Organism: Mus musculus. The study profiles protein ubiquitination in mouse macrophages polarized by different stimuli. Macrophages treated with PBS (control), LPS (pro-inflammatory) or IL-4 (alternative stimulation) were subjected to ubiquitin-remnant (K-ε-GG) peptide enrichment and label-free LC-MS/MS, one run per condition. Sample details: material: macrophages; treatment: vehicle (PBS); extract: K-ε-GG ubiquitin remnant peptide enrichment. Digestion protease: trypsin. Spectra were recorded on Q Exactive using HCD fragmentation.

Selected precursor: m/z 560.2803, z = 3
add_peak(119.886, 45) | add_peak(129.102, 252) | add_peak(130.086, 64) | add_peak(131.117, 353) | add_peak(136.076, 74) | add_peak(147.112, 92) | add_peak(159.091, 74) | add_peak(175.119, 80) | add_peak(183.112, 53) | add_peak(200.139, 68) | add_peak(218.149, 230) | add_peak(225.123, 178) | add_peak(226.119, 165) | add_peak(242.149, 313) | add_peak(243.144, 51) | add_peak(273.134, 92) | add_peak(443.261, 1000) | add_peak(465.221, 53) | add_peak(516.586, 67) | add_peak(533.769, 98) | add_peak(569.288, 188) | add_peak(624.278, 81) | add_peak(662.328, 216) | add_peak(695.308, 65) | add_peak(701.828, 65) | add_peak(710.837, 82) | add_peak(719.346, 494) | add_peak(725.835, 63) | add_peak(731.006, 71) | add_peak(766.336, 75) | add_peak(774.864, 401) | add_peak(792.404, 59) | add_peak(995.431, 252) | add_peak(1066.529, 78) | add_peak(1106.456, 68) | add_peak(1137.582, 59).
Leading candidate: LQNWAHEK[GG]DPQAK
How sure: near certain
PTMs: a diglycine remnant of ubiquitin on K8
Formula: C73H111N23O23
Calculated monoisotopic mass: 1677.8223 Da
Precursor error: -1.9 ppm
Explained intensity: 72%
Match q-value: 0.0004
Taxon: Mus musculus
Measured neutral mass: 1677.819 Da
Order not fixed by the main ion series: L1-Q2, H6-D9, P10-Q11
Ions assigned:
m/z 129.102: y1-H2O
m/z 130.086: y1-NH3
m/z 147.112: y1
m/z 159.091: immonium W
m/z 200.139: y2-H2O
m/z 218.149: y2
m/z 225.123: b2-NH3
m/z 226.119: int. PQ
m/z 242.149: b2
m/z 443.261: y4
m/z 533.769: y8++
m/z 569.288: y9++
m/z 624.278: int. HEK[GG]D
m/z 662.328: y10++
m/z 710.837: y11-NH3++
m/z 719.346: y11++
m/z 774.864: y12-NH3++
m/z 1066.529: y8
m/z 1137.582: y9